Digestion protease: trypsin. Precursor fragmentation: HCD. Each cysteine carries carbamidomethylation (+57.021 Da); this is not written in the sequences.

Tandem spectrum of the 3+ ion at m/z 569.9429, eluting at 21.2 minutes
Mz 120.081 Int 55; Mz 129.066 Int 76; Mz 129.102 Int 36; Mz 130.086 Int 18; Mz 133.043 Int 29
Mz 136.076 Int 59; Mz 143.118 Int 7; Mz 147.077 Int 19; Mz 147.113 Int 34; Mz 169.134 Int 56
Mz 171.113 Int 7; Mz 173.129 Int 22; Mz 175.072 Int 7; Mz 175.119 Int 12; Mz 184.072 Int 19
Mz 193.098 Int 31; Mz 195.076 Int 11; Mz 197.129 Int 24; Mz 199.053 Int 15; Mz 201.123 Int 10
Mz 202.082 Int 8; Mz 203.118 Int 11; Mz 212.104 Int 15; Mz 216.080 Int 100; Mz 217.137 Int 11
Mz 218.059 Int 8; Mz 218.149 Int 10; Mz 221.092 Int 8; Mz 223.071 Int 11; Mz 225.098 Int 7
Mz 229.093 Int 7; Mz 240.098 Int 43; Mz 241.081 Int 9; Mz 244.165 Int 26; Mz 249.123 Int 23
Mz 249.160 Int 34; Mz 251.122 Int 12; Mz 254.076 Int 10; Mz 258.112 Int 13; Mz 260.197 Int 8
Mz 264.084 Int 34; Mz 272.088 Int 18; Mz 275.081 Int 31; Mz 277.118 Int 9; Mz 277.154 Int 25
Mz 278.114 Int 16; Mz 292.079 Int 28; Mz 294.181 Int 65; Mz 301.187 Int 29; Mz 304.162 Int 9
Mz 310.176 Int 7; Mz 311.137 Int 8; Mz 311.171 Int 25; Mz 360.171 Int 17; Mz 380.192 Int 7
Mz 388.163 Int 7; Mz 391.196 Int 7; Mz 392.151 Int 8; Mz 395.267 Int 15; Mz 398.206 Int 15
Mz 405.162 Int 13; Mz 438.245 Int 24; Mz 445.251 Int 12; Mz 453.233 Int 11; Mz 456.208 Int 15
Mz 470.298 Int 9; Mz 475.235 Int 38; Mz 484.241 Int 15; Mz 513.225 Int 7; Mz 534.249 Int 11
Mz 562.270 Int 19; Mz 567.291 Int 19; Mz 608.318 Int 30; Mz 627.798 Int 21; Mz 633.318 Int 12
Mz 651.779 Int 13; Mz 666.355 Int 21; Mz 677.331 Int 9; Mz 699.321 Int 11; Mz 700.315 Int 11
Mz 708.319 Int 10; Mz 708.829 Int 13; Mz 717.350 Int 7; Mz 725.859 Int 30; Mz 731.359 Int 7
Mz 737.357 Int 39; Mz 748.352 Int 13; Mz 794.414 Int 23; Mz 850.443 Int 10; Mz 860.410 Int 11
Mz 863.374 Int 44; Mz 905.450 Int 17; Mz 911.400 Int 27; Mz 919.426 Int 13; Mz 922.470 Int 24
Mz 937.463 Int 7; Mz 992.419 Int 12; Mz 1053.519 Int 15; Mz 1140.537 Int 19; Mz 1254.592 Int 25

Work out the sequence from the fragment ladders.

Precursor m/z = 569.9429, charge = 3+, neutral mass = 1706.807 Da.

y series read C-terminus first; origin at water plus a proton (19.018):
y1 147.113: +128.095 = K
y2 244.165: +97.052 = P
y3 301.187: +57.022 = G
y4 438.245: +137.058 = H
y5 567.291: +129.046 = E
y6 666.355: +99.064 = V
y7 794.414: +128.059 = Q
y8 922.470: +128.056 = Q
y9 1053.519: +131.049 = M
y10 1140.537: +87.018 = S
y11 1254.592: +114.055 = N
Difference between MH+ and the last y ion: 453.22 = unidentified residues

What the steps support is <453.22>NSMQQVEHGPK; they leave the rest open.

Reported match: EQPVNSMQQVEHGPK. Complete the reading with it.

453.22 Da is EQPV, whose residues add up to 453.222.
Its calculated mass is 1706.805 Da, and the precursor gives 1706.807.

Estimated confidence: 99%
Ions assigned: [(129.102, "y1-H2O"), (130.086, "y1-NH3"), (147.113, "y1"), (240.098, "b2-H2O"), (241.081, "b2-NH3"), (244.165, "y2"), (258.112, "b2"), (301.187, "y3"), (311.171, "internal PVN"), (388.163, "internal MQQ"), (398.206, "internal PVNS"), (438.245, "y4"), (453.233, "y8-NH3^2"), (484.241, "y13^3"), (562.270, "y10-NH3^2"), (567.291, "y5"), (627.798, "y11^2"), (666.355, "y6"), (677.331, "y12^2"), (717.350, "y13-NH3^2"), (725.859, "y13^2"), (794.414, "y7"), (905.450, "y8-NH3"), (922.470, "y8"), (1053.519, "y9"), (1140.537, "y10"), (1254.592, "y11")]
Looks chimeric with: CMLYNNPDHSPCAK (3+, m/z 569.58): y2 218.149, b2 292.079, b3 405.162, y4 475.235, y6 699.321, y8 911.400